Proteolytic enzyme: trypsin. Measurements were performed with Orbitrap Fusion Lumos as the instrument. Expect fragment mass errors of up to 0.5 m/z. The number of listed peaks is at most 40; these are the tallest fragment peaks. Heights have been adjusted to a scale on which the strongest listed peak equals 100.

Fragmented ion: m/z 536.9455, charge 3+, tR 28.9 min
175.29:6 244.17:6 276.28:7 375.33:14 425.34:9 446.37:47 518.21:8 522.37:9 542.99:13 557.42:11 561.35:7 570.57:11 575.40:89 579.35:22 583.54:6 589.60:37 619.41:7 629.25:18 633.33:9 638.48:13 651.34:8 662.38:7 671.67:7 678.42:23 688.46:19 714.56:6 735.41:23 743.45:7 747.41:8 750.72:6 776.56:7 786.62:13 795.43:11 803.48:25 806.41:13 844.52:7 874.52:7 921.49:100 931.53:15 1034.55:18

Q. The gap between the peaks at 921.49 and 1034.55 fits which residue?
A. The spacing comes out at 113.06. That corresponds to leucine or isoleucine (L/I), residue mass 113.08.

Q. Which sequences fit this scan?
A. KTEGYVGADIEAVTR (99%)

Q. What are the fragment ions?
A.
  175.29 y1
  276.28 y2
  375.33 y3
  446.37 y4
  518.21 b10++
  557.42 y5-H2O
  561.35 b5-H2O
  575.40 y5
  579.35 b5
  678.42 b6
  688.46 y6
  735.41 b7
  803.48 y7
  806.41 b8
  874.52 y8
  921.49 b9
  931.53 y9
  1034.55 b10

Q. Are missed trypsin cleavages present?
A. Uncut after K1; total 1.